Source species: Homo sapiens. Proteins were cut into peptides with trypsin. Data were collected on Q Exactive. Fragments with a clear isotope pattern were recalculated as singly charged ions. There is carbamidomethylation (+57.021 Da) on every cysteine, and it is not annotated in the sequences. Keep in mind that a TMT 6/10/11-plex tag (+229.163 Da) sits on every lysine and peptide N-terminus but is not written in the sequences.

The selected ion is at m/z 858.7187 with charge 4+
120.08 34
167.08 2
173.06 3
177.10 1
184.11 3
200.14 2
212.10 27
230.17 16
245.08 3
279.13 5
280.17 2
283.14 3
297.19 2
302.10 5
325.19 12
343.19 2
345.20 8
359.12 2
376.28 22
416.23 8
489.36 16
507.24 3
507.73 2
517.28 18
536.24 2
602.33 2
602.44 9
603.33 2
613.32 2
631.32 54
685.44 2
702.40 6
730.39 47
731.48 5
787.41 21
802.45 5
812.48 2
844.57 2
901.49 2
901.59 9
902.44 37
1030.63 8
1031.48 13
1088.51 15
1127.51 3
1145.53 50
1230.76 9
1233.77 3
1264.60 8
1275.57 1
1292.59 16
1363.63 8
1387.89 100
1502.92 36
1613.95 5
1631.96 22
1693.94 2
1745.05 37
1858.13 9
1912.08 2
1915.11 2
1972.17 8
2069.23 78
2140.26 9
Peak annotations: y1 = 376.28, y2 = 489.36, y3 = 602.44, y4 = 731.48, y5 = 844.57, y6 = 901.59, y7 = 1030.63, y8 = 1387.89, y9 = 1502.92, y10 = 1631.96, y11 = 1745.05, y12 = 1858.13, y13 = 1972.17, y14 = 2069.23, y15 = 2140.26, y21+++ = 901.49, b1 = 345.20, b2 = 416.23, b3 = 517.28, b4 = 631.32, b5 = 730.39, b6 = 787.41, b7 = 902.44, b8 = 1031.48, b9 = 1088.51, b10 = 1145.53, b11 = 1292.59, b12 = 1363.63, y8-H2O++ = 685.44, y10-H2O = 1613.95, b4-H2O = 613.32, b10-H2O = 1127.51, b11-NH3 = 1275.57, a4 = 603.33, a5 = 702.40, a11 = 1264.60, internal GD = 173.06, internal PN-CO = 184.11, internal PN = 212.10, internal DE = 245.08, internal APN = 283.14, internal GDE = 302.10, internal PNI = 325.19, internal GDEG = 359.12, internal EN(+0.98)K = 602.33, imm. F = 120.08, intact tag = 230.17
Peptide call: DATNVGDEGGFAPNILEN(+0.98)KEGLELLK
Conf.: 98%
Not ruled out: none close
Chemical formula: C143[13C]12H250N33[15N]3O50
Calculated monoisotopic mass: 3430.8440 Da
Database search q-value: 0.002
From protein: Alpha-enolase (ENO1, P06733)
Location: 203-228
Order not shown by the fragments: none